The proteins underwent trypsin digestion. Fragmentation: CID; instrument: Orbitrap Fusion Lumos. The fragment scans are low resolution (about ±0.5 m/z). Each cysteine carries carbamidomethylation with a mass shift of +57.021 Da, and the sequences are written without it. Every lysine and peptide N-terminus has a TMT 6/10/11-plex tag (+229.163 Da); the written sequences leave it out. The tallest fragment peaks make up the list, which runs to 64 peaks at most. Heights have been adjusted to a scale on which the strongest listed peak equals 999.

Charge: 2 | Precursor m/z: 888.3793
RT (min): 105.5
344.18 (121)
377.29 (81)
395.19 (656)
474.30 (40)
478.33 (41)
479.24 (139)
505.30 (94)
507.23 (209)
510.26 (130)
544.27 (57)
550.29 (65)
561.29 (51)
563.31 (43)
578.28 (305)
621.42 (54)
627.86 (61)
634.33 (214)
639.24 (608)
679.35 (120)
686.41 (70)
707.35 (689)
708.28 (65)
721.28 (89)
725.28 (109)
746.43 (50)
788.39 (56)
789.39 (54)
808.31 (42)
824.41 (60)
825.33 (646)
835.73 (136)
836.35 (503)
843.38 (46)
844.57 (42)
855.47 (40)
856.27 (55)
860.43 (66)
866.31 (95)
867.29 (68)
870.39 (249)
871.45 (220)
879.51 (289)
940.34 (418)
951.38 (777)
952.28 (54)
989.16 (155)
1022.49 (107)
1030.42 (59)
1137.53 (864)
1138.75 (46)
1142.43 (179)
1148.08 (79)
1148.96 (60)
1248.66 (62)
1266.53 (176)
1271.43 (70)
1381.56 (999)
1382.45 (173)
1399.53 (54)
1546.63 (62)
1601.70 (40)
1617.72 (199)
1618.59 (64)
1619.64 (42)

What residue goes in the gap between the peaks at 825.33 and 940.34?
Spacing 115.01 -> aspartate (D), residue mass 115.03.

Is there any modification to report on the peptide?
Negative.

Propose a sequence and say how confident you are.
FQESDDADEDYGR [secure, 99%]

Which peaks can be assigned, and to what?
b1 = 377.29, y3 = 395.19, b2 = 505.30, y4 = 510.26, b3 = 634.33, y5 = 639.24, b4 = 721.28, y7 = 825.33, b5 = 836.35, precursor-H2O²⁺ = 879.51, y8 = 940.34, b6 = 951.38, b6 isotope = 952.28, b7 = 1022.49, b8 = 1137.53, y10 = 1142.43, b9-H2O = 1248.66, b9 = 1266.53, y11 = 1271.43, b10 = 1381.56, y12 = 1399.53, b12 = 1601.70

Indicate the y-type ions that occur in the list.
y3, y4, y5, y7, y8, y10, y11 and y12.

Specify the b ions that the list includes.
b1, b2, b3, b4, b5, b6, b7, b8, b9, b10 and b12.

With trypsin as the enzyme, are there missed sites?
No missed sites.

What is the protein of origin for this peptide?
Nuclear ubiquitous casein and cyclin-dependent kinase substrate 1 (Nucks1, Q9EPJ0), residues 16 to 28; it is shared, with other genes numbering 1.